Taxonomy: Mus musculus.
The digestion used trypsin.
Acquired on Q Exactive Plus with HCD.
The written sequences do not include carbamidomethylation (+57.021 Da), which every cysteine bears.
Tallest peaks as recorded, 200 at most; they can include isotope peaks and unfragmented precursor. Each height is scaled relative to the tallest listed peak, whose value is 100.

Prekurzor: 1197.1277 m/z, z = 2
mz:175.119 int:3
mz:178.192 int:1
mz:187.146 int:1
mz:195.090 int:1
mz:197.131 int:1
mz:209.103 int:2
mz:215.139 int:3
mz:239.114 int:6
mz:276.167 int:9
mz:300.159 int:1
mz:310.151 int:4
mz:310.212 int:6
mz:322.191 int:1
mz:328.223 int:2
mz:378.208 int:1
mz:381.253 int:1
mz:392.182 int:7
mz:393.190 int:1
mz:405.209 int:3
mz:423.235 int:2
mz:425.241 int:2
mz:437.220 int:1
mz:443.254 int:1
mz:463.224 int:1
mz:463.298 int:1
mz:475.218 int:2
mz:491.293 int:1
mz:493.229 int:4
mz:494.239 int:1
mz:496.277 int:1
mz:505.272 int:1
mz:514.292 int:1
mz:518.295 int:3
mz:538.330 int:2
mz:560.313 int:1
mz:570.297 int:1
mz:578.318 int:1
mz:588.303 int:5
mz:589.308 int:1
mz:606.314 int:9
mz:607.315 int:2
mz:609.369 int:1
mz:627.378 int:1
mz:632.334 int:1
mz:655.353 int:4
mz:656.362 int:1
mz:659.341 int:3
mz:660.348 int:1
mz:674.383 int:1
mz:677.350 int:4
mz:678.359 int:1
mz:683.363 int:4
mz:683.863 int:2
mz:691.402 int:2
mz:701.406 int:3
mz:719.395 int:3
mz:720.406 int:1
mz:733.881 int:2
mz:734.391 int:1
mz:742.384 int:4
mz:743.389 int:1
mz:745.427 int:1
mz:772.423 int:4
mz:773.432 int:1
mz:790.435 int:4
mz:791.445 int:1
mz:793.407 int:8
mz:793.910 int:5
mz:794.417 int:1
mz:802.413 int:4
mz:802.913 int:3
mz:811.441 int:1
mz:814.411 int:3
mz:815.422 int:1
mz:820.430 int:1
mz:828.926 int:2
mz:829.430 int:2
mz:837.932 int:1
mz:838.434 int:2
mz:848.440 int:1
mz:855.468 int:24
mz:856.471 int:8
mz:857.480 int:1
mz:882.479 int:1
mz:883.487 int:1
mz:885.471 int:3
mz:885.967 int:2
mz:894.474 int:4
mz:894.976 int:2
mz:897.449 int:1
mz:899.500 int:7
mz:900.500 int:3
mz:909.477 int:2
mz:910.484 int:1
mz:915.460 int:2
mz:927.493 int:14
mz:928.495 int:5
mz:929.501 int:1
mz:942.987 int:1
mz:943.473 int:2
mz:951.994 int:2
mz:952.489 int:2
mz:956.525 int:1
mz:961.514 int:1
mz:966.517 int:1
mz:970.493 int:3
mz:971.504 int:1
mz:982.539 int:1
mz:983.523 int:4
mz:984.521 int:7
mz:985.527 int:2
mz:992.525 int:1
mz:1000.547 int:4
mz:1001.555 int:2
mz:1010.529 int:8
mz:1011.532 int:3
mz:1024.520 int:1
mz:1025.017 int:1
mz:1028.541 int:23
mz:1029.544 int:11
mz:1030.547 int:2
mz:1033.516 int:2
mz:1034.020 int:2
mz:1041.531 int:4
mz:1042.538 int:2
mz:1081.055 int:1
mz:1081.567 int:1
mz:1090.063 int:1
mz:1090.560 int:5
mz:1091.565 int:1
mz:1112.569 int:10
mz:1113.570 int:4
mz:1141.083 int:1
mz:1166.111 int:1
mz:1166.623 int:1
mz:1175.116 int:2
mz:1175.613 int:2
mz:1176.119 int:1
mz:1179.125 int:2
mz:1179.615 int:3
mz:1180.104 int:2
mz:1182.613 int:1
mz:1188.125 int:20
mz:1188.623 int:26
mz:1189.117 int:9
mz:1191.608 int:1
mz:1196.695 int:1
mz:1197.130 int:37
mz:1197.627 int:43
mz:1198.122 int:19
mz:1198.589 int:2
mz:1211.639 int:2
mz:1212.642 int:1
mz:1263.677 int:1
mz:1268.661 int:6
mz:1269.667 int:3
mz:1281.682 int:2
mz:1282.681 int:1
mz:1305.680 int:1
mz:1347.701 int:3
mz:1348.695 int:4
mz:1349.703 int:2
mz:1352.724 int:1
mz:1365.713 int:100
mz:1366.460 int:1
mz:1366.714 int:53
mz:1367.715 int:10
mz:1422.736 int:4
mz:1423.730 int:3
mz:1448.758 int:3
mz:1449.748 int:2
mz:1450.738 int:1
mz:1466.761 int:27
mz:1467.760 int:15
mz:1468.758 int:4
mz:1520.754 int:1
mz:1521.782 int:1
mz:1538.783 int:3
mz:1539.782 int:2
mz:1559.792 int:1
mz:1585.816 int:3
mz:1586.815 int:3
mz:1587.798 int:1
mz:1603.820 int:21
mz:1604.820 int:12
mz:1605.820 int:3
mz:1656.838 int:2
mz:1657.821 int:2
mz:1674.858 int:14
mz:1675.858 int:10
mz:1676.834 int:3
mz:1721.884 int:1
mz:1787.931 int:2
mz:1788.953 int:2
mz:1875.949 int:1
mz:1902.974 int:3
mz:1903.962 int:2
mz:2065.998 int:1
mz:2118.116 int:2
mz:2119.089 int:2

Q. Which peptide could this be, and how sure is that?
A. LTLYDIAHTPGVAADLSHIETR (very strong, 99%)

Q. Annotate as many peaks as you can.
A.
175.12 → y1
187.15 → a2
197.13 → b2-H2O
209.10 → int(AH)
215.14 → b2
239.11 → int(HT)
276.17 → y2
310.15 → int(AHT)
310.21 → b3-H2O
328.22 → b3
392.18 → int(LYD)
393.19 → int(HTPG)
405.21 → y3
423.24 → int(IAHT)
493.23 → int(TLYD)
518.30 → y4
578.32 → a5
588.30 → b5-H2O
589.31 → b5-H2O isotope
606.31 → b5
607.32 → b5 isotope
632.33 → b12-H2O++
655.35 → y5
656.36 → y5 isotope
683.36 → y13++
683.86 → y13++ isotope
691.40 → a6
719.40 → b6
733.88 → y14++
742.38 → y6
743.39 → y6 isotope
772.42 → b7-H2O
773.43 → b7-H2O isotope
790.44 → b7
791.45 → b7 isotope
793.41 → y15-H2O++
793.91 → y15-H2O++ isotope
794.42 → y15-H2O++ 2nd isotope
802.41 → y15++
802.91 → y15++ isotope
828.93 → y16-H2O++
829.43 → y16-H2O++ isotope
837.93 → y16++
838.43 → y7-NH3
855.47 → y7
856.47 → y7 isotope
857.48 → y7 2nd isotope
885.47 → y17-H2O++
885.97 → y17-H2O++ isotope
894.47 → y17++
894.98 → y17++ isotope
899.50 → a8
900.50 → a8 isotope
909.48 → b8-H2O
910.48 → b8-H2O isotope
927.49 → b8
928.50 → b8 isotope
929.50 → b8 2nd isotope
942.99 → y18-H2O++
943.47 → y18-NH3++
951.99 → y18++
952.49 → y18++ isotope
970.49 → y8
971.50 → y8 isotope
1000.55 → a9
1001.56 → a9 isotope
1010.53 → b9-H2O
1011.53 → b9-H2O isotope
1028.54 → b9
1029.54 → b9 isotope
1030.55 → b9 2nd isotope
1033.52 → y19++
1034.02 → y19++ isotope
1041.53 → y9
1042.54 → y9 isotope
1081.06 → y20-H2O++
1090.06 → y20++
1112.57 → y10
1113.57 → y10 isotope
1182.61 → b11
1188.13 → prec-H2O++
1188.62 → prec-H2O++ isotope
1189.12 → prec-H2O++ 2nd isotope
1197.13 → prec++
1197.63 → prec++ isotope
1198.12 → prec++ 2nd isotope
1211.64 → y11
1212.64 → y11 isotope
1263.68 → b12-H2O
1268.66 → y12
1269.67 → y12 isotope
1281.68 → b12
1282.68 → b12 isotope
1347.70 → y13-H2O
1348.70 → y13-NH3
1349.70 → y13-NH3 isotope
1352.72 → b13
1365.71 → y13
1366.71 → y13 isotope
1367.72 → y13 2nd isotope
1448.76 → y14-H2O
1466.76 → y14
1467.76 → y14 isotope
1468.76 → y14 2nd isotope
1538.78 → b15
1539.78 → b15 isotope
1585.82 → y15-H2O
1586.82 → y15-H2O isotope
1603.82 → y15
1604.82 → y15 isotope
1605.82 → y15 2nd isotope
1656.84 → y16-H2O
1657.82 → y16-NH3
1674.86 → y16
1675.86 → y16 isotope
1787.93 → y17
1875.95 → b18
1902.97 → y18
1903.96 → y18 isotope

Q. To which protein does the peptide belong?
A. Malate dehydrogenase, mitochondrial (Mdh2, P08249), residues 53 to 74.